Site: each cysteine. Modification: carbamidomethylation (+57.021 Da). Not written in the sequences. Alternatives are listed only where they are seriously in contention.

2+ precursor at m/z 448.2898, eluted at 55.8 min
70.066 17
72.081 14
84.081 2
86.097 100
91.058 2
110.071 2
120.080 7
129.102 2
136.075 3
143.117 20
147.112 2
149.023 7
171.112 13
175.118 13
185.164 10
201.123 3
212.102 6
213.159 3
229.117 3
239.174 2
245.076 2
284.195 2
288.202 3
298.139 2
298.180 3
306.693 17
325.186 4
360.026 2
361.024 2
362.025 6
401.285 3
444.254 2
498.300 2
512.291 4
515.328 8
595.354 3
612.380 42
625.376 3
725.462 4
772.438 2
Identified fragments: immonium P (70.066), immonium L/I (86.097), a2 (143.117), b2 (171.112), y1 (175.118), internal-PN (212.102), b3 (284.195), y2 (288.202), y5-NH3++ (298.180), y5++ (306.693), internal-LPN (325.186), y3 (401.285), y4-NH3 (498.300), y4 (515.328), y5-NH3 (595.354), y5 (612.380), y6 (725.462)
First choice: GLLPNILR (99%)
PTMs: none; Formula: C41H74N12O10; Calculated monoisotopic mass: 894.5651 Da; Intensity explained: 76%; Cleavages seen: 6 of 7; Protein: Uncharacterized protein (PTTT1_LOCUS37177, A0A8J9TAU0); Observed mass: 894.565 Da; Residues the ladder does not order: G1-L2

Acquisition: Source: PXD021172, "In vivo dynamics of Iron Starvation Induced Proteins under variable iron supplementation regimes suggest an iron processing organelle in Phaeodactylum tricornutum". This sample is of Phaeodactylum tricornutum origin. enzyme=trypsin. The data come from Q Exactive Plus.